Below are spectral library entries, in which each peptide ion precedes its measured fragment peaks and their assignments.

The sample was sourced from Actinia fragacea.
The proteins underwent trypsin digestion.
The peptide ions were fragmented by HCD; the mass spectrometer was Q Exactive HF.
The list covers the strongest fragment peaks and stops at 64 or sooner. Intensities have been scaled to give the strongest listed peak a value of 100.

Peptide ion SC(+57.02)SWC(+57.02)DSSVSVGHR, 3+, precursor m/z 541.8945
* 102.056:7.9
* 105.066:84.0
* 110.072:26.3 (imm(H))
* 115.051:8.9
* 120.081:36.1
* 129.066:6.3
* 129.103:73.5
* 130.066:12.1
* 130.087:15.5
* 131.082:17.0
* 132.081:10.3
* 133.043:24.0 (imm(C(cam)))
* 136.076:28.9
* 143.118:15.7
* 147.113:28.1
* 157.061:13.6
* 157.134:8.1
* 159.092:20.3 (imm(W))
* 159.113:15.9 (int. SV-CO)
* 171.113:10.8
* 175.119:47.1 (y(1))
* 177.103:13.4
* 185.056:6.8
* 185.129:12.3
* 187.087:12.6
* 187.108:6.3 (int. SV)
* 205.098:15.7
* 210.832:6.5
* 213.033:19.8
* 215.140:11.1
* 220.075:17.7 (a(2))
* 244.093:19.1
* 246.124:32.0 (int. SW-CO)
* 248.070:42.5 (b(2))
* 260.197:10.3
* 274.119:29.6 (int. SW)
* 276.065:13.3 (int. C(+57.02)D)
* 278.154:6.1 (y(5)++)
* 312.179:7.0 (y(2))
* 317.092:6.0 (b(3)-H2O)
* 335.102:11.1 (b(3))
* 352.171:6.0 (y(3)-NH3)
* 363.097:5.7 (int. C(+57.02)DS)
* 369.200:52.9 (y(3))
* 409.726:8.0
* 432.119:5.8
* 468.268:25.6 (y(4))
* 503.170:7.2 (b(4)-H2O)
* 534.295:6.5
* 548.271:6.6
* 552.248:7.2 (y(10)++)
* 555.300:100.0 (y(5))
* 636.775:6.4 (y(11)-NH3++)
* 654.369:24.2 (y(6))
* 741.401:25.0 (y(7))
* 800.428:18.7
* 801.372:7.3
* 807.390:9.0
* 825.481:24.5
* 828.433:25.2 (y(8))
* 935.444:8.0
* 943.459:29.5 (y(9))
* 956.512:24.1
* 1103.488:31.4 (y(10))
Assignment confidence: confident, 99%

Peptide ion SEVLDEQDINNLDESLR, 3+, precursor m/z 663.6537
* 101.072:8.2 (imm(Q))
* 102.055:14.2 (imm(E))
* 104.053:9.1
* 110.072:12.5
* 120.081:17.6
* 129.103:34.4
* 130.086:10.7
* 133.043:19.4
* 136.076:32.5
* 147.113:14.8
* 159.092:10.9
* 171.077:11.2
* 171.113:7.9
* 173.056:11.3
* 173.129:17.1 (int. SL-CO)
* 175.119:18.9 (y(1))
* 183.150:9.2
* 185.056:10.3
* 185.165:9.1 (int. VL-CO)
* 189.087:36.5 (a(2))
* 200.140:8.5
* 201.124:25.7 (int. SL)
* 203.066:9.7
* 211.145:7.9
* 213.160:8.7 (int. VL)
* 217.082:100.0 (b(2))
* 229.093:8.7 (int. NN)
* 229.119:20.1 (int. EV)
* 231.061:8.7
* 235.108:9.0
* 244.093:9.2 (int. QD)
* 245.077:14.8 (int. DE)
* 249.160:9.2
* 277.156:8.2
* 300.083:13.9
* 316.151:55.7 (b(3))
* 328.187:8.3 (int. VLD)
* 355.125:9.2 (int. DEQ-H2O)
* 358.161:8.3 (int. LDE)
* 371.120:9.8
* 373.135:10.5 (int. DEQ)
* 375.235:16.0 (y(3))
* 391.092:10.1
* 429.236:11.3 (b(4))
* 444.202:11.1
* 488.162:16.7 (int. DEQD)
* 504.277:37.4 (y(4))
* 544.261:8.1 (b(5))
* 601.246:14.9
* 619.305:91.7 (y(5))
* 729.334:20.6
* 732.389:29.0 (y(6))
* 829.404:9.8 (y(7)-NH3)
* 846.432:38.8 (y(7))
* 892.396:20.4
* 916.385:15.5 (b(8))
* 943.448:24.1 (y(8)-NH3)
* 960.473:59.5 (y(8))
* 971.443:9.4
* 1056.525:8.4 (y(9)-NH3)
* 1119.522:10.5
* 1171.561:10.0 (y(10)-NH3)
* 1188.584:14.5 (y(10))
* 1250.563:9.9
Assignment confidence: confident, 99%

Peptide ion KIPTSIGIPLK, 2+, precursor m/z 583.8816
* 101.072:7.3
* 101.108:3.2 (a(1))
* 102.056:4.4
* 110.072:4.3
* 120.081:9.5
* 129.103:100.0 (y(1)-H2O)
* 130.087:7.8 (y(1)-NH3)
* 136.076:13.0
* 147.113:15.3 (y(1))
* 169.134:2.6
* 171.113:7.8
* 175.087:3.1
* 175.119:4.5
* 182.129:2.3
* 183.113:4.8
* 183.150:3.4
* 197.129:3.0
* 197.165:7.7
* 199.108:7.9
* 200.140:3.7
* 211.145:4.0
* 214.192:2.6 (a(2))
* 215.140:2.4
* 224.176:3.7 (b(2)-H2O)
* 227.103:3.5
* 233.129:2.6
* 233.165:3.1
* 235.108:9.6
* 242.187:8.3 (b(2))
* 243.135:2.4
* 260.197:6.4 (y(2))
* 263.103:4.0
* 266.151:2.3
* 268.129:2.2 (int. PTS-H2O)
* 286.140:2.4 (int. PTS)
* 288.203:4.9
* 308.161:3.6
* 318.109:2.5
* 357.250:29.1 (y(3))
* 371.229:3.3 (int. SIGI)
* 381.215:2.3
* 438.234:3.2
* 448.234:2.8
* 456.246:7.0 (int. PTSIG)
* 463.290:19.2 (y(9)++)
* 527.355:4.8 (y(5))
* 541.335:5.2
* 551.318:3.3
* 569.330:11.7 (int. PTSIGI)
* 574.318:2.5
* 640.441:2.4 (y(6))
* 677.305:2.7
* 725.851:2.9
* 727.471:9.7 (y(7))
* 749.360:2.4
* 776.395:3.7
* 792.330:7.7
* 810.509:3.4 (b(8))
* 828.520:9.0 (y(8))
* 841.454:2.7
* 842.440:5.7
* 905.418:4.6
* 906.434:2.9
* 925.571:48.7 (y(9))
Assignment confidence: confident, 99%

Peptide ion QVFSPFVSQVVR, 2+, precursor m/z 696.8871
* 101.072:8.1 (a(1))
* 120.081:41.3 (imm(F))
* 129.103:6.9
* 136.076:8.4
* 147.077:5.4
* 147.113:5.3
* 155.118:5.5
* 169.097:9.1
* 175.072:6.8
* 175.119:15.5 (y(1))
* 182.129:24.8
* 183.113:23.6
* 200.140:61.5 (a(2))
* 201.124:5.1
* 207.113:11.0 (int. FS-CO)
* 210.124:24.4 (b(2)-H2O)
* 211.108:5.3 (b(2)-NH3)
* 217.134:9.8 (int. PF-CO)
* 228.135:35.5 (b(2))
* 235.108:8.5 (int. FS)
* 245.129:8.3 (int. PF)
* 272.088:9.4
* 272.124:6.6
* 274.104:5.1
* 282.181:6.0
* 285.156:8.5
* 290.099:16.5
* 306.160:9.6
* 339.204:5.1
* 357.193:9.4 (b(3)-H2O)
* 358.177:5.6 (b(3)-NH3)
* 361.136:5.8
* 375.203:11.6 (b(3))
* 408.225:5.0
* 426.212:6.5
* 427.197:5.9
* 436.219:15.8
* 444.224:8.2 (b(4)-H2O)
* 453.246:15.8
* 466.271:14.7 (y(8)++)
* 478.267:5.2
* 495.294:5.1
* 521.308:5.6
* 536.251:17.7
* 538.335:16.6
* 549.303:12.6
* 566.329:28.5
* 588.347:22.7 (y(5))
* 614.276:5.9
* 626.388:11.3
* 649.335:22.2
* 680.396:7.6
* 687.415:17.5 (y(6))
* 687.881:21.6 (p-H2O++)
* 762.418:33.3
* 833.455:47.6
* 834.478:15.7 (y(7))
* 931.536:100.0 (y(8))
* 946.539:19.2
* 1018.568:49.5 (y(9))
* 1033.572:30.4
* 1104.606:8.6
* 1165.636:84.5 (y(10))
* 1219.634:6.8
Assignment confidence: confident, 99%

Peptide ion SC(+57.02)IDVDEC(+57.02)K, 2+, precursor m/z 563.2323
* 101.072:11.4
* 102.056:31.4 (imm(E))
* 105.066:88.4
* 110.072:12.9
* 120.081:25.2
* 129.103:61.5 (y(1)-H2O)
* 130.087:11.1 (y(1)-NH3)
* 131.082:15.4
* 133.043:12.3 (imm(C(cam)))
* 136.076:48.6
* 140.829:6.3
* 147.113:25.8 (y(1))
* 155.082:24.5
* 158.093:6.3
* 159.077:6.1
* 173.093:94.7
* 175.119:38.0
* 193.098:7.5
* 201.087:100.0
* 201.123:7.1
* 203.103:17.3
* 213.033:26.3
* 215.140:8.6
* 216.099:7.2
* 220.075:24.6 (a(2))
* 223.108:16.5
* 229.130:8.1
* 234.145:13.8
* 237.124:8.7
* 243.135:9.9
* 246.128:13.9
* 248.070:82.0 (b(2))
* 265.118:8.5
* 270.145:15.4
* 272.124:16.9
* 288.119:8.0
* 292.129:10.3
* 306.161:6.1
* 307.144:45.5 (y(2))
* 318.181:10.7
* 330.130:7.1 (int. DVD)
* 344.193:7.5
* 345.177:11.5
* 362.204:16.7
* 376.199:6.4
* 377.198:9.8
* 418.176:16.1 (y(3)-H2O)
* 436.187:16.0 (y(3))
* 459.172:7.0 (int. DVDE)
* 525.267:33.0
* 531.270:6.3
* 533.243:22.9
* 546.229:8.3
* 546.305:21.5
* 551.214:25.2 (y(4))
* 638.351:11.9
* 646.299:8.6
* 650.282:29.4 (y(5))
* 725.382:48.0
* 765.309:69.3 (y(6))
* 836.418:7.5
* 854.425:23.2
* 878.392:60.8 (y(7))
* 925.462:54.1
Assignment confidence: confident, 99%